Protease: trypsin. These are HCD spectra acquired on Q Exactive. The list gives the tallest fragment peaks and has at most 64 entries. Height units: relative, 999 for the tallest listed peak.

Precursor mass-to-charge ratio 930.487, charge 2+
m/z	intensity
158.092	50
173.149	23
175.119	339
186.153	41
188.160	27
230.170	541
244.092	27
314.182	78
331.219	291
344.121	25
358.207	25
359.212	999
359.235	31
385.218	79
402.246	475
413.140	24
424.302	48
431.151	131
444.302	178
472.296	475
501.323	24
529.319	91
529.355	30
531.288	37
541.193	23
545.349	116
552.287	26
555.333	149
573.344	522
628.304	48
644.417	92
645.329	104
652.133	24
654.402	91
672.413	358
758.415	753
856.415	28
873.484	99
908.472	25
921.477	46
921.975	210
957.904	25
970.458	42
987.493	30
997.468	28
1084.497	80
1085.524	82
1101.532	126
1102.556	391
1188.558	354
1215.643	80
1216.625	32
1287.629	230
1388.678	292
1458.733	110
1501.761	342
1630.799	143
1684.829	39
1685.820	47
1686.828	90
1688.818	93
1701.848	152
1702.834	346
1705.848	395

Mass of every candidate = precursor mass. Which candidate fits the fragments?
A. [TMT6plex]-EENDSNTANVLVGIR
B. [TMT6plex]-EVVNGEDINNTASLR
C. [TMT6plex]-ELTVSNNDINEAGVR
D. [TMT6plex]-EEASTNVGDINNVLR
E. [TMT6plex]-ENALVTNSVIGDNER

Option C: [TMT6plex]-ELTVSNNDINEAGVR. Matched b and y ions stand at 3 for A, 3 for B, 19 for C, 4 for D and 3 for E.

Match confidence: firm, 99%
Fragment annotation: {"158.09": "y1-NH3", "175.12": "y1", "230.17": "tag ion", "244.09": "int. NE", "314.18": "y3-NH3", "331.22": "a1", "344.12": "int. NND", "359.21": "b1", "385.22": "y4-NH3", "402.25": "y4", "431.15": "int. SNND", "444.30": "a2", "472.30": "b2", "531.29": "y5", "545.35": "a3", "555.33": "b3-H2O", "573.34": "b3", "628.30": "y6-NH3", "644.42": "a4", "645.33": "y6", "654.40": "b4-H2O", "672.41": "b4", "758.42": "y7", "856.42": "y8-NH3", "873.48": "b6", "921.48": "prec-H2O++", "921.98": "prec-NH3++", "970.46": "y9-NH3", "987.49": "y9", "1084.50": "y10-NH3", "1085.52": "b8-NH3", "1101.53": "y10", "1102.56": "b8", "1188.56": "y11", "1215.64": "b9", "1287.63": "y12", "1388.68": "y13", "1458.73": "b11", "1501.76": "y14"}